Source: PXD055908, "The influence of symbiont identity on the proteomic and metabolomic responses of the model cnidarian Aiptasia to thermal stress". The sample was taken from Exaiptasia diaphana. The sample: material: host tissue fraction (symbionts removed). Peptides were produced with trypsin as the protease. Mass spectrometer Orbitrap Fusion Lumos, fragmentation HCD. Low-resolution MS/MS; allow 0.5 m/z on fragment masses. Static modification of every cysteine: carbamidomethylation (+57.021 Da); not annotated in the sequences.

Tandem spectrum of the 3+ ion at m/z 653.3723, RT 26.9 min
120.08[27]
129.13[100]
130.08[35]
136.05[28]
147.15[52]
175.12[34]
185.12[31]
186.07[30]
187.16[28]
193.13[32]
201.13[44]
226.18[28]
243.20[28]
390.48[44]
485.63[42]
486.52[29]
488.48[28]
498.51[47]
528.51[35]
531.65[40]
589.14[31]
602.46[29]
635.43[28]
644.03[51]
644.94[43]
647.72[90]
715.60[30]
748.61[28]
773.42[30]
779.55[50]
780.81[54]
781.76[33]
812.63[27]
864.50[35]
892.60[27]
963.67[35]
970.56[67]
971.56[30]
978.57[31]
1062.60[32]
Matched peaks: 175.12 y(1) | 243.20 y(4)++ | 390.48 b(8)++ | 485.63 y(4) | 498.51 y(9)++ | 647.72 p-H2O+++ | 779.55 b(8) | 780.81 y(16)++ | 892.60 b(9) or b(18)++ | 963.67 b(10)
Ranking:
  QLRPAAAAIAPAVNEGRPR - strong, 90%
Modifications: none | Chemical formula: C84H144N30O24 | Monoisotopic mass: 1957.0970 Da | Matched intensity: 29% | Bond coverage: 5 of 18 | Taxon: Exaiptasia diaphana | Observed mass: 1957.095 Da | Residues whose order the peaks leave open: Q1-R3, P4-A8, I9-A10, P11-E15, G16-P18